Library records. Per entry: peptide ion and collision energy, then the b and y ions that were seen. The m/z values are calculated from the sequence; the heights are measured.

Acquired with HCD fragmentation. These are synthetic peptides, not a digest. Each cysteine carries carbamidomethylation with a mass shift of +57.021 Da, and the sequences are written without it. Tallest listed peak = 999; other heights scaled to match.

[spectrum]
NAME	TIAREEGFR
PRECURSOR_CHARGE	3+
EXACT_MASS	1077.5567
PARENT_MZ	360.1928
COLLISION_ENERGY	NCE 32
#m/z (Th);rel_int;annotation
175.119;170;y1
215.139;20;b2
322.187;10;y2
379.209;130;y3
397.201;40;y6^2
432.720;999;y7^2
489.262;240;y8^2
508.251;70;y4
637.294;130;y5

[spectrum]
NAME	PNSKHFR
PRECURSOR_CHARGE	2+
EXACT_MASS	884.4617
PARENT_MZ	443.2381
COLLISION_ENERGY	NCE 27
#m/z (Th);rel_int;annotation
175.119;190;y1
212.103;490;b2
294.174;10;y4^2
299.135;170;b3
322.187;210;y2
337.690;90;y5^2
394.712;689;y6^2
427.230;100;b4
459.246;669;y3
587.341;260;y4
674.373;999;y5
711.357;50;b6
788.416;839;y6

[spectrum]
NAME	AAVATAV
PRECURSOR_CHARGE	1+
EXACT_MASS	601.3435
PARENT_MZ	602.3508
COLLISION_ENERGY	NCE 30
#m/z (Th);rel_int;annotation
118.086;113;y1
143.081;81;b2
189.123;258;y2
242.150;725;b3
290.171;370;y3
313.187;999;b4
361.208;306;y4
414.235;919;b5
460.277;145;y5
485.272;838;b6

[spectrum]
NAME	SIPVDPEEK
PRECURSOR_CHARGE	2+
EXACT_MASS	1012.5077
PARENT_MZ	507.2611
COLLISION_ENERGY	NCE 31
#m/z (Th);rel_int;annotation
147.113;50;y1
201.123;110;b2
276.155;140;y2
405.198;20;y3
407.203;999;y7^2
502.251;689;y4
617.278;340;y5
716.346;190;y6
813.399;500;y7

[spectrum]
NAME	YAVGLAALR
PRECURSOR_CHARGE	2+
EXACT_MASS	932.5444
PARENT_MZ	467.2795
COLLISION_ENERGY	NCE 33
#m/z (Th);rel_int;annotation
175.119;80;y1
235.108;529;b2
272.184;10;y5^2
288.203;20;y2
334.176;30;b3
350.229;10;y7^2
359.240;70;y3
391.198;20;b4
430.277;240;y4
543.361;130;y5
600.383;999;y6
699.451;779;y7
770.488;270;y8

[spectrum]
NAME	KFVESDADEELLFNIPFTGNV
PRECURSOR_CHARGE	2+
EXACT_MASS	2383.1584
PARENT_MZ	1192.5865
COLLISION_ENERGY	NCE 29
#m/z (Th);rel_int;annotation
232.129;20;y2
390.198;90;y4
537.267;20;y5
632.291;30;b11^2
634.320;999;y6
688.833;30;b12^2
706.341;30;b6
747.404;80;y7
762.367;10;b13^2
777.378;20;b7
819.388;30;b14^2
861.446;10;y8
875.930;60;b15^2
892.405;30;b8
1008.515;30;y9
1021.447;20;b9
1150.490;60;b10
1263.574;80;b11
1376.658;80;b12
1523.726;30;b13
1750.853;10;b15

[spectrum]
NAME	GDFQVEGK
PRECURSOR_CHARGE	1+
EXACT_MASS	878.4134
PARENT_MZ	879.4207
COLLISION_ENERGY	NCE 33
#m/z (Th);rel_int;annotation
147.113;139;y1
204.134;555;y2
320.124;680;b3
333.177;999;y3
432.245;860;y4
448.183;860;b4
547.251;472;b5
560.304;125;y5
676.294;111;b6
707.372;402;y6

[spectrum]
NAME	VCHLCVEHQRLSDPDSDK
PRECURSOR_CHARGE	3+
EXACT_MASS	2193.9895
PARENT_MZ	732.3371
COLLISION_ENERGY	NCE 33
#m/z (Th);rel_int;annotation
147.113;260;y1
260.106;110;b2
262.140;123;y2
349.172;410;y3
397.165;383;b3
464.199;68;y4
510.249;96;b4
561.251;999;y5
649.310;110;y11^2
660.308;41;b10^2
670.280;82;b5
676.278;27;y6
713.831;68;y12^2
716.850;27;b11^2
760.366;27;b12^2
763.366;68;y13^2
769.348;55;b6
817.880;329;b13^2
843.381;274;y14^2
866.406;123;b14^2
876.395;27;y8
898.391;27;b7
899.923;287;y15^2
923.920;68;b15^2
967.436;14;b16^2
968.453;164;y16^2
1024.949;27;b17^2
1032.496;27;y9
1035.450;14;b8
1160.554;41;y10
1297.613;27;y11
1426.656;14;y12
1525.724;14;y13

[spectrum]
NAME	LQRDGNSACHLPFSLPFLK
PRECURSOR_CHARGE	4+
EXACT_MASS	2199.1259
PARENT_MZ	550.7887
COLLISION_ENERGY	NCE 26
#m/z (Th);rel_int;annotation
147.113;118;y1
252.663;270;y4^2
260.197;82;y2
309.205;35;y5^2
342.675;35;b6^2
380.505;235;b10^3
386.191;35;b7^2
418.200;247;b11^3
450.551;82;b12^3
474.781;764;y8^2
499.574;35;b13^3
504.318;999;y4
528.584;106;b14^3
531.323;59;y9^2
570.254;952;b10^2
570.299;59;b5
617.402;82;y5
626.796;646;b11^2
653.668;165;y17^3
675.323;71;b12^2
679.868;118;y11^2
684.342;71;b6
696.355;329;y18^3
704.434;341;y6
715.387;118;y12^2
748.857;141;b13^2
758.903;141;y13^2
792.373;447;b14^2
848.915;82;b15^2
851.503;129;y7
948.555;681;y8
1002.442;71;b9
1252.585;47;b11

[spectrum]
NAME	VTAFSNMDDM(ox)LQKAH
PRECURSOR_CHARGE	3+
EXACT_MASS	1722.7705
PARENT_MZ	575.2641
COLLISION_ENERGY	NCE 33
#m/z (Th);rel_int;annotation
156.077;999;y1
201.123;210;b2
227.114;120;y2
355.209;110;y3
419.229;20;b4
483.267;50;y4
487.224;30;y8^2
552.744;40;y9^2
596.352;50;y5
609.766;120;y10^2
653.282;150;y11^2
726.816;100;y12^2
743.387;50;y6
762.334;80;y13^2
858.414;40;y7
973.441;90;y8
1104.481;50;y9
1305.556;40;y11